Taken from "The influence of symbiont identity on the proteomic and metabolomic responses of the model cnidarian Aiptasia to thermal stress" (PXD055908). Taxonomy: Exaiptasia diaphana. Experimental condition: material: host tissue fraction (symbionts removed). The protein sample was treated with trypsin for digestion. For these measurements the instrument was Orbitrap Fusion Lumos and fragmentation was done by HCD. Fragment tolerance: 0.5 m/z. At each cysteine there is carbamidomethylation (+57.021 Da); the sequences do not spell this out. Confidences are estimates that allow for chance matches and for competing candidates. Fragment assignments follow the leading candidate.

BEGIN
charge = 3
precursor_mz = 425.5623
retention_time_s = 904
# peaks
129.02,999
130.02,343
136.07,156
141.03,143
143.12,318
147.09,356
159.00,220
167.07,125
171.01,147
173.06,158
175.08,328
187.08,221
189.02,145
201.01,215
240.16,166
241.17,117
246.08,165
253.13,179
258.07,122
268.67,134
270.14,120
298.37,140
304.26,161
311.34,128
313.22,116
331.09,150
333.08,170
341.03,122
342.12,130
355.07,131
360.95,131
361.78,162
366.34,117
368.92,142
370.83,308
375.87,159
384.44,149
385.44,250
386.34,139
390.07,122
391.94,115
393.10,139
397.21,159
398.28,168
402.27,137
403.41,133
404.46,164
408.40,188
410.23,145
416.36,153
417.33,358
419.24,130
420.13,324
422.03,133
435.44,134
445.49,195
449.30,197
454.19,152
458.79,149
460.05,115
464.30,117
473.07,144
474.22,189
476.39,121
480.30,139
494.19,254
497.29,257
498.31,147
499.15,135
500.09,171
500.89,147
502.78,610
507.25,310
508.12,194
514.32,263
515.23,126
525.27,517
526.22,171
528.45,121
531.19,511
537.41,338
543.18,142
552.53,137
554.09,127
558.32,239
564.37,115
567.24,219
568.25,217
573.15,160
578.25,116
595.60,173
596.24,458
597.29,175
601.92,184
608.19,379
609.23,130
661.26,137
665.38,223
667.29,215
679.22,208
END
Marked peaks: 129.02: y1-H2O; 147.09: y1; 253.13: b2-NH3; 270.14: b2; 333.08: y3; 375.87: y8++ or b8-H2O++; 420.13: y4; 454.19: b4; 507.25: y5; 525.27: b5; 526.22: b5 13C; 596.24: b6; 597.29: b6 13C; 608.19: y6; 609.23: y6 13C; 667.29: b7; 679.22: y7
Candidates, best first:
* LRPSAAATSSGEK [near certain, 99%]
Monoisotopic mass: 1273.6626 Da
Error: +1.9 ppm
Share of listed intensity explained: 25%
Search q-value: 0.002
Protein match: Ig-like domain-containing protein (A0A913Y702)
Position in protein: 414-426
Observed mass: 1273.665 Da
Order not fixed by the main ion series: L1-R2, P3-S4, G11-E12